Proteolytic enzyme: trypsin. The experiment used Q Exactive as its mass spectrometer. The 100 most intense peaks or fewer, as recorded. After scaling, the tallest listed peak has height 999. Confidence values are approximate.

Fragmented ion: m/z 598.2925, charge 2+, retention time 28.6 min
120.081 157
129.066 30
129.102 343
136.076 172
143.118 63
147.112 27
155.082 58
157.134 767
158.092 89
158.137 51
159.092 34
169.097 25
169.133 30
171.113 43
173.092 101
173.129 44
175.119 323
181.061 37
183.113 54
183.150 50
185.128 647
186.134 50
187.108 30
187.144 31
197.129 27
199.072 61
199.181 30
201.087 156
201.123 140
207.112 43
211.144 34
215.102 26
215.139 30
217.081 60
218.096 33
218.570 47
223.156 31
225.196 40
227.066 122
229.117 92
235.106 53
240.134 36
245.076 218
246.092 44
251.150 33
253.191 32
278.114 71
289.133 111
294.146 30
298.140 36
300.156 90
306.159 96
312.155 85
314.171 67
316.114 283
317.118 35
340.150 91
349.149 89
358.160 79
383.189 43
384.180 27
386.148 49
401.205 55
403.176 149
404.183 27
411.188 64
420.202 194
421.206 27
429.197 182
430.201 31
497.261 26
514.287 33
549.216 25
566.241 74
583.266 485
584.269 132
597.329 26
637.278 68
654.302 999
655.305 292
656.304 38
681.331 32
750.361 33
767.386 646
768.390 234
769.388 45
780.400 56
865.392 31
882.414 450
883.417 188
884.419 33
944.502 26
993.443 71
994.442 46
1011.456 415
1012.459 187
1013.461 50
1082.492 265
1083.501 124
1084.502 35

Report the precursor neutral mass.
The expression (m/z − 1.00728) × 2 evaluates to 1194.570 Da.

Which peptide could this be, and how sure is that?
LAEDIAYNMR (99%)

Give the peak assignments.
- 175.119: y1
- 306.159: y2
- 420.202: y3
- 583.266: y4
- 654.302: y5
- 767.386: y6
- 882.414: y7
- 1011.456: y8
- 1082.492: y9
- 185.128: b2
- 314.171: b3
- 429.197: b4
- 158.092: y1-NH3
- 289.133: y2-NH3
- 403.176: y3-NH3
- 566.241: y4-NH3
- 637.278: y5-NH3
- 750.361: y6-NH3
- 865.392: y7-NH3
- 993.443: y8-H2O
- 411.188: b4-H2O
- 157.134: a2
- 401.205: a4
- 173.092: internal AE-CO
- 201.087: internal AE
- 201.123: internal DI-CO
- 207.112: internal AY-CO
- 217.081: internal ED-CO
- 218.096: internal NM-CO
- 227.066: internal ED-H2O
- 229.117: internal DI
- 235.106: internal AY
- 245.076: internal ED
- 246.092: internal NM
- 278.114: internal YN
- 300.156: internal DIA
- 316.114: internal AED
- 340.150: internal EDI-H2O
- 349.149: internal AYN
- 358.160: internal EDI
- 136.076: imm Y
- 158.137: a2 iso1
- 186.134: b2 iso1
- 317.118: internal AED iso1
- 404.183: y3-NH3 iso1
- 421.206: y3 iso1
- 430.201: b4 iso1
- 584.269: y4 iso1
- 655.305: y5 iso1
- 656.304: y5 iso2
- 768.390: y6 iso1
- 769.388: y6 iso2
- 883.417: y7 iso1
- 884.419: y7 iso2
- 994.442: y8-H2O iso1
- 1012.459: y8 iso1
- 1013.461: y8 iso2
- 1083.501: y9 iso1
- 1084.502: y9 iso2

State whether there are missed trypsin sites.
None were missed.

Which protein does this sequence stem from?
Nephrocystin 3-like N-terminal domain-containing protein (CC77DRAFT_972484, A0A177D8A3, Alternaria alternata), residues 2092 to 2101 (not unique: other genes encoding it, 1).